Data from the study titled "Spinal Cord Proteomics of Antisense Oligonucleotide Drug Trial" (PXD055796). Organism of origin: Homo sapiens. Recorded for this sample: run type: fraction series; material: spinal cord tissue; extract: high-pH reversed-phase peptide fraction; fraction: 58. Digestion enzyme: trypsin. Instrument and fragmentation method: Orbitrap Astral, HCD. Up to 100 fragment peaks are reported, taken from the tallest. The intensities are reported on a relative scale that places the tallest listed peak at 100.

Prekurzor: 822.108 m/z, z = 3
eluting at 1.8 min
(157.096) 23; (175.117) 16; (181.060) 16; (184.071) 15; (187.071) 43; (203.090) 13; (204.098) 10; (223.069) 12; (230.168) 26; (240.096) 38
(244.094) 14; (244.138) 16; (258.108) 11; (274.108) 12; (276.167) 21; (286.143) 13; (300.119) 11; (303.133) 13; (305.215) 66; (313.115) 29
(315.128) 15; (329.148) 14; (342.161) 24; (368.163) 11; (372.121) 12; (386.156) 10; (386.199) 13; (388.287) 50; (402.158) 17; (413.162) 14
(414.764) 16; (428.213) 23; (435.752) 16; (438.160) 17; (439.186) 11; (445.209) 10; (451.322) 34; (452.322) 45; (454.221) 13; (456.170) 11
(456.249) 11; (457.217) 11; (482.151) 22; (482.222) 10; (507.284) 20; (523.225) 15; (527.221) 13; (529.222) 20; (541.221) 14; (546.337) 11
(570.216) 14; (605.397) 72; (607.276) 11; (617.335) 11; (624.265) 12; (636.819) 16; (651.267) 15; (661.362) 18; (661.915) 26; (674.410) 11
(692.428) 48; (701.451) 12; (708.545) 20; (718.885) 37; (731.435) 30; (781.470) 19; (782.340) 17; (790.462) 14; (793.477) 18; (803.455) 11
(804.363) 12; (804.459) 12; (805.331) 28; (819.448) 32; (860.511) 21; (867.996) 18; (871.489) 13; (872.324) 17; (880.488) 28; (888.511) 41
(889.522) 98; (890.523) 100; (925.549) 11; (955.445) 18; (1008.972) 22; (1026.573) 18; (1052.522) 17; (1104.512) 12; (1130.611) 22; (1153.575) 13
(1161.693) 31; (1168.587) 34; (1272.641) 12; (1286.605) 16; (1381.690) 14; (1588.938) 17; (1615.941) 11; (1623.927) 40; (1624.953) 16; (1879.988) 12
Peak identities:
m/z 451.322: y1
m/z 605.397: y3
m/z 692.428: y4
m/z 793.477: y5
m/z 890.523: y6
m/z 661.915: y7++
m/z 790.462: y9++
m/z 889.522: y11++
m/z 157.096: b2
m/z 286.143: b3
m/z 529.222: b5
m/z 674.410: y4-H2O
m/z 781.470: y9-H2O++
m/z 315.128: GEQ internal
m/z 888.511: PTQEK(tmtpro) internal
m/z 305.215: tag ion
Best match: VGEQDSAPTQEK(tmtpro)PTSPGK(tmtpro) [99%]
PTMs: a TMTpro tag on K12 and a TMTpro tag on K18
Formula: C93[13C]14H176N24[15N]4O37
Bond coverage: 11 of 17
Protein: Sorbin and SH3 domain-containing protein 1 (SORBS1, Q9BX66)
Location: 336-353
Protein's organism: Homo sapiens